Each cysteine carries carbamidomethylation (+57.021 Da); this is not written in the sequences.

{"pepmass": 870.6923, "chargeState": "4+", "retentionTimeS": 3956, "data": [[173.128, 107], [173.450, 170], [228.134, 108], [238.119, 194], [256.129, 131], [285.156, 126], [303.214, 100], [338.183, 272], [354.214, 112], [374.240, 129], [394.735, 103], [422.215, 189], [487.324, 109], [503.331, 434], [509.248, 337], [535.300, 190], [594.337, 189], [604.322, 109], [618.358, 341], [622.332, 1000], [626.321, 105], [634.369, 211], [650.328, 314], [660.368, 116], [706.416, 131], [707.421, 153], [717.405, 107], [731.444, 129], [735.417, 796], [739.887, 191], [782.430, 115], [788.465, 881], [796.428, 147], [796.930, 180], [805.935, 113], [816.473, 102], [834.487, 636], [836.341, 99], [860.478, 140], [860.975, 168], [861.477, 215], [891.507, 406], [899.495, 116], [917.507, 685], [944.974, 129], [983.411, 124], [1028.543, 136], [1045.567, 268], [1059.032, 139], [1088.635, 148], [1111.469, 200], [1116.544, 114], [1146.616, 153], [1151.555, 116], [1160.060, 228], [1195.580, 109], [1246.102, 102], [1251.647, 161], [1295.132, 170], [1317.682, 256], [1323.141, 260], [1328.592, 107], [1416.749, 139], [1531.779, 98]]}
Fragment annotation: y2 +RK (303.214), y4 +TV (503.331), y5 +D (618.358), y6 +L (731.444), y7 +G (788.465), y7++ (394.735), y8 +E (917.507), y9 +Q (1045.567), y10 +T (1146.616), y12 +GN (1317.682), y13 +V (1416.749), y14 +D (1531.779), y17++ +NKD (944.974), y19++ +VE (1059.032), y20++ +D (1116.544), y21++ +S (1160.060), y22++ +A (1195.580), y23++ +T (1246.102), y25++ +GP (1323.141), b3 +TVH (338.183), b5 +GN (509.248), b6 +I (622.332), b7 +I (735.417), b8 +V (834.487), b9 +G (891.507), y8-H2O (899.495), y9-NH3 (1028.543), y21-NH3++ (1151.555), b6-H2O (604.322), b7-H2O (717.405), b8-H2O (816.473), a2 (173.128), a6 (594.337), a7 (707.421), int. NI (228.134), int. GPT-H2O (238.119), int. GPT (256.129), int. GNI (285.156), int. HGNI (422.215)
Match: TVHGNIIVGPTASDVENKDDVGNTQEGLDTVRK with an M+1 precursor - high
PTMs: none | Calculated monoisotopic mass: 3477.7336 Da | Bond coverage: 23 of 32 | Neutral mass: 3478.740 Da (M+1 peak)

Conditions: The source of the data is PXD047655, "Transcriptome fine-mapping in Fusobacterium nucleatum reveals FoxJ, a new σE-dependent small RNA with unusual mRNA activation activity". Derived from Fusobacterium nucleatum subsp. nucleatum ATCC 23726. The study maps transcript 5' and 3' ends in Fusobacterium nucleatum and characterises FoxJ, a sigma E-dependent small RNA. Proteomics compared cells overexpressing FoxJ from a plasmid with empty-plasmid controls, by analysis of an excised SDS gel band and by label-free total proteome analysis. Sample details: strain: ATCC 23726; material: cells; genome: NZ_CP028109.1. The enzyme used for digestion was trypsin. The fragmentation method was HCD, and the measurements were made on Orbitrap Fusion.